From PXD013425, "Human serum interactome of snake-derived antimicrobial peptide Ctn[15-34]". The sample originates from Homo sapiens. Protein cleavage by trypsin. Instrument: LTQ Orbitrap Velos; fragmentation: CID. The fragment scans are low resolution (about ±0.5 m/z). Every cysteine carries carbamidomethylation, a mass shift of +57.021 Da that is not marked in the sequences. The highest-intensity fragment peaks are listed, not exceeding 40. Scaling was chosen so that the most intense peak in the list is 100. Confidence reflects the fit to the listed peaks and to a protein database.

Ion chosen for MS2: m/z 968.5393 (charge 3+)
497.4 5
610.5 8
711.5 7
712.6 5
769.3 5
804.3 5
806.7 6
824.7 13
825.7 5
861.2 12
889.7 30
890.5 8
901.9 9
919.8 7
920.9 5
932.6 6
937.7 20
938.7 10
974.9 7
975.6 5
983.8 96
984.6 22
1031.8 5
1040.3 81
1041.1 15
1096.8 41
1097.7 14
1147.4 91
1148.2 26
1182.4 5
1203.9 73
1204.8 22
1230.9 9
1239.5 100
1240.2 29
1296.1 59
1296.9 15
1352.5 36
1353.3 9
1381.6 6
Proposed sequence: AKLIALTLLGMGLALFRNHQSSYQTR with an M+1 precursor, probability 50%; alternatively AKLIALTLLGMGLALFRN(+0.98)HQSSYQTR, probability 15%; alternatively AKLIALTLLGMGLALFRNHQ(+0.98)SSYQTR, probability 5%; alternatively AKLIALTLLGMGLALFRNHQSSYQ(+0.98)TR, probability 5%
Ion assignments, taking the likeliest candidate:
497.4 b5
610.5 b6
711.5 b7
804.3 y13++
806.7 b8-H2O
824.7 b8
825.7 b8 13C
861.2 y14++
889.7 y15++
901.9 y24+++
919.8 b9-H2O
920.9 b9-H2O 13C
937.7 b9
938.7 b9 13C
983.8 y17++
1040.3 y18++
1096.8 y19++
1147.4 y20++
1203.9 y21++
1239.5 y22++
1296.1 y23++
1352.5 y24++